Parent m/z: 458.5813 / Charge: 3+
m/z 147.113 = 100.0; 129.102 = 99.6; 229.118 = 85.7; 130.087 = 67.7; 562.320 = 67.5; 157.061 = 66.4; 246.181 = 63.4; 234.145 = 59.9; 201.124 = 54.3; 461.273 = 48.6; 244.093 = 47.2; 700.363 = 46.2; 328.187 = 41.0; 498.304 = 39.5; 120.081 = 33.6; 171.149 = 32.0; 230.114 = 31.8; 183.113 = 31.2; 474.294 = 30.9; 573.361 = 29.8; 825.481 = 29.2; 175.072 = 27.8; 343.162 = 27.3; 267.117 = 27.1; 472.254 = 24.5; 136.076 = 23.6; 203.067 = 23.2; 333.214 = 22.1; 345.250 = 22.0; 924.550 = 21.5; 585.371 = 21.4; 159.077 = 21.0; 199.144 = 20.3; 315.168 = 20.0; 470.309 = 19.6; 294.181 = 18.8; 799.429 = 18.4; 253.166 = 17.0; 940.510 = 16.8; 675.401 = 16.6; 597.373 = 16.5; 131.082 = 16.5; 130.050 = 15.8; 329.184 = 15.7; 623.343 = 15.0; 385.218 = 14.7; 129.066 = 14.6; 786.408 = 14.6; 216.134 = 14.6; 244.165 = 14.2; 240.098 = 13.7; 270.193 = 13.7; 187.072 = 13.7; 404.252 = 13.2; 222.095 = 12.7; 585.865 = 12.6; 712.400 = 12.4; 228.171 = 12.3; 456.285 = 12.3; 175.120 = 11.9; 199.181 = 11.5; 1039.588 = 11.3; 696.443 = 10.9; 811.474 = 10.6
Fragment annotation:
y1: 147.113
y2: 234.145
y3: 333.214
y4: 404.252
y5: 461.273
y6: 562.320
y7: 675.401
b3: 244.093
b4: 343.162
y1-H2O: 129.102
y1-NH3: 130.087
y2-H2O: 216.134
a4: 315.168
internal-TGA: 230.114
internal-EVV: 328.187
internal-TGAV: 329.184
Proposed peptide: GGEVVEQITGAVSK (confidence 99%)
Molecular formula: C58H100N16O22; Monoisotopic mass: 1372.7198 Da; Error: +1.6 ppm; Observed mass: 1372.722 Da; Order not shown by the fragments: G1-E3, V5-Q7

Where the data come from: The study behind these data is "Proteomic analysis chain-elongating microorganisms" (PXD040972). Conditions of this sample: organism: Clostridium kluyveri-dominated enrichment culture; material: cell pellet; medium: mineral medium. Digestion of the proteins employed trypsin. How were the spectra acquired? On Q Exactive, using HCD.